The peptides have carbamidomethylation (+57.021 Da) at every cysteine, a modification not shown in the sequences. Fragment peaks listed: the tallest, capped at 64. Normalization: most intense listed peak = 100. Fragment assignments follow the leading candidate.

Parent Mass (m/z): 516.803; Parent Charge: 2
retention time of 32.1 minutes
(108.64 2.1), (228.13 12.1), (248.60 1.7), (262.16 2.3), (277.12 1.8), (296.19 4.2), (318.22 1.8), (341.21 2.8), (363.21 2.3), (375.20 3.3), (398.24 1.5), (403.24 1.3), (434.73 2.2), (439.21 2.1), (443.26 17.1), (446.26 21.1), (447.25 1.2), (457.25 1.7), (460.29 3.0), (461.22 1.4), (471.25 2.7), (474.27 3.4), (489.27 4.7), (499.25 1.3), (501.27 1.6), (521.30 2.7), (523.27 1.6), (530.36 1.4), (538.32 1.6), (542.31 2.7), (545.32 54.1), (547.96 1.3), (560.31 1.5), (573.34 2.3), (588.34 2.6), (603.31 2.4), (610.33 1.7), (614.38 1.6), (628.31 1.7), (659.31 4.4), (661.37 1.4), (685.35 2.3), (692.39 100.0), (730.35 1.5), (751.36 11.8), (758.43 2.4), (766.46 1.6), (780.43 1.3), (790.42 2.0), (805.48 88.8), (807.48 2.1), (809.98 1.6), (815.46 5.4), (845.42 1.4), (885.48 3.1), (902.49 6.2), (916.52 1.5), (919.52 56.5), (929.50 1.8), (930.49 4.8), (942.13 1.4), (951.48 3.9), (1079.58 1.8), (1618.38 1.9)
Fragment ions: 228.13 = b2, 341.21 = b3, 375.20 = internal-NLF, 403.24 = y7++, 446.26 = y4, 471.25 = b4-NH3, 474.27 = internal-NLFV, 489.27 = internal-LFVE, 545.32 = y5, 692.39 = y6, 805.48 = y7, 815.46 = b7, 902.49 = y8-NH3, 919.52 = y8
Call: LNLFVEVAK (prob. 99%)
Modifications: none
Elemental formula: C49H81N11O13
Calculated mass: 1031.6015 Da
Protein: Calnexin (PDIGIT_LOCUS5204, A0A9W4U9Y6)
Protein positions: 473-481
Organism: Periconia digitata
Order not fixed by the main ion series: E6-V7, A8-K9

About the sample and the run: The biological material was derived from Periconia digitata. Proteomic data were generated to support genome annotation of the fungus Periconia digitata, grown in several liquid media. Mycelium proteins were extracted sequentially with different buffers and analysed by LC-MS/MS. Sample conditions: strain: Y3 (CNCM I-4278); material: mycelium. Enzymatic digestion was performed using trypsin. Spectra were acquired on timsTOF Pro.